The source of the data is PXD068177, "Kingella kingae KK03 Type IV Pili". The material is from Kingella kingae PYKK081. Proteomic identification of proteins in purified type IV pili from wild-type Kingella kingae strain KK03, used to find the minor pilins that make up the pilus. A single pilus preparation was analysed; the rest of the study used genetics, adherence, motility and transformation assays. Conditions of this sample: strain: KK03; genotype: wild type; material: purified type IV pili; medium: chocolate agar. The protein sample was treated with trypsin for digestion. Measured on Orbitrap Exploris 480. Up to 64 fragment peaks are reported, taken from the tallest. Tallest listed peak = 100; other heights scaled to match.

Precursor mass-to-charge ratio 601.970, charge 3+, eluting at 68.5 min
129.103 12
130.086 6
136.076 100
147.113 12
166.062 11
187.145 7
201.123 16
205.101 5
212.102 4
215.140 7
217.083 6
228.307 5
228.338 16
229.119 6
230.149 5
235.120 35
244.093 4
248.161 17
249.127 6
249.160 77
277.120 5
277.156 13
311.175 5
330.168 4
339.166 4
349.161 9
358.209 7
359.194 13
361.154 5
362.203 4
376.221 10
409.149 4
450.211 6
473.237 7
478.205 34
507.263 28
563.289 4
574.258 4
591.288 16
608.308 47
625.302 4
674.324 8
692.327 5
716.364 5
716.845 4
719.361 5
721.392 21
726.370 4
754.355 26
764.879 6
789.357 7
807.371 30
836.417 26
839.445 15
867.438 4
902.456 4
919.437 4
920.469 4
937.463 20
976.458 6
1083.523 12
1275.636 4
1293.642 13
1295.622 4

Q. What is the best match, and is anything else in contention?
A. {"YLPHNELTDLTMQTK": 0.99}

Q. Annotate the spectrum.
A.
129.103	y(1)-H2O
130.086	y(1)-NH3
136.076	Y immonium
147.113	y(1)
187.145	int LT-CO
201.123	int DL-CO
215.140	int LT
217.083	int TD
229.119	int DL
230.149	y(2)-H2O
235.120	int PH
244.093	int NE
248.161	y(2)
249.160	a(2)
277.156	b(2)
330.168	int LTD
349.161	int PHN
358.209	y(3)-H2O
359.194	y(3)-NH3
361.154	int TMQ
376.221	y(3)
478.205	int PHNE
507.263	y(4)
591.288	y(5)-NH3
608.308	y(5)
625.302	b(5)
721.392	y(6)
754.355	b(6)
836.417	y(7)
839.445	a(7)
867.438	b(7)
902.456	precursor(2+)
937.463	y(8)
1083.523	b(9)
1275.636	y(11)-H2O
1293.642	y(11)